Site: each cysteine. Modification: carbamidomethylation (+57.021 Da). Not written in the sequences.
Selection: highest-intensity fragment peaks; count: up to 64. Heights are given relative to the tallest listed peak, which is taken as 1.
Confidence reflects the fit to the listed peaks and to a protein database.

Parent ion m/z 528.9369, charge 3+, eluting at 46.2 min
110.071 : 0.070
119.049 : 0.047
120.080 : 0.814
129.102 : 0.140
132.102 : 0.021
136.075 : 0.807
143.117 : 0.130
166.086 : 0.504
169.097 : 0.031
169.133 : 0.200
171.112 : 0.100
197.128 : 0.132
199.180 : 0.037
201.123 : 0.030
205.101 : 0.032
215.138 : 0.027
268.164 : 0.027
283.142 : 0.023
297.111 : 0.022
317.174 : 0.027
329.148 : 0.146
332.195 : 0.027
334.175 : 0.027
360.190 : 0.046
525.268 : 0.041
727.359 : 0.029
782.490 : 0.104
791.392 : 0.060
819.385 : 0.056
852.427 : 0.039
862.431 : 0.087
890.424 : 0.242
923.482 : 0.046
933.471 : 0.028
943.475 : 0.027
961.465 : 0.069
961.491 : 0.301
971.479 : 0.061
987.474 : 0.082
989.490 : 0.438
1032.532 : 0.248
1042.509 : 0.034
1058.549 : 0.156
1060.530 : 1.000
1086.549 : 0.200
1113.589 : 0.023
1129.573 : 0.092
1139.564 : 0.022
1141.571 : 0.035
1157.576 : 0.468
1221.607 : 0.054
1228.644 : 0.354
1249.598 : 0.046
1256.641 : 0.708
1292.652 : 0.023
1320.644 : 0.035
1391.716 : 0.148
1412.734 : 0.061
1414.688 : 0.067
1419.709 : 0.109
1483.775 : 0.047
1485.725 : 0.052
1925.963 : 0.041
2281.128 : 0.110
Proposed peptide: VAYFQRSHAPVYF, confident, 99%
Modified residues: none | Matched intensity: 75% | Backbone bonds with an ion: 9 of 12 | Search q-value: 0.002 | From protein: Carboxylic ester hydrolase (Ces2g, E9PV38) | Location: 424-436 | Taxon: Mus musculus | Stretches of unproven order: F4-S7
Fragment annotation:
166.09  y1 +F
329.15  y2 +Y
525.27  y4 +PV
1414.69  y11
1485.73  y12 +A
171.11  b2 +VA
334.18  b3 +Y
852.43  b7
989.49  b8 +H
1060.53  b9 +A
1157.58  b10 +P
1256.64  b11 +V
1419.71  b12 +Y
1086.55  y9-H2O
971.48  b8-H2O
1042.51  b9-H2O
1139.56  b10-H2O
143.12  a2
961.49  a8
1032.53  a9
1391.72  a12
169.10  int AP
169.13  int PV-CO
197.13  int PV
268.16  int APV
360.19  int PVY
110.07  immonium H
120.08  immonium F
136.08  immonium Y

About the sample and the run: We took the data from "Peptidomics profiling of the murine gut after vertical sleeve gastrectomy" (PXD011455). The sample comes from Mus musculus. The study asks whether raised plasma GLP-1 and PYY after bariatric surgery come from changes in gut hormone production. Peptides were profiled in stomach, intestinal regions and pancreas of mice after vertical sleeve gastrectomy or sham surgery. Experimental condition: extract: 80% acetonitrile supernatant, HLB solid phase extraction, reduced and alkylated peptides. Undigested sample; no protease applied. The instrument in this experiment was Q Exactive.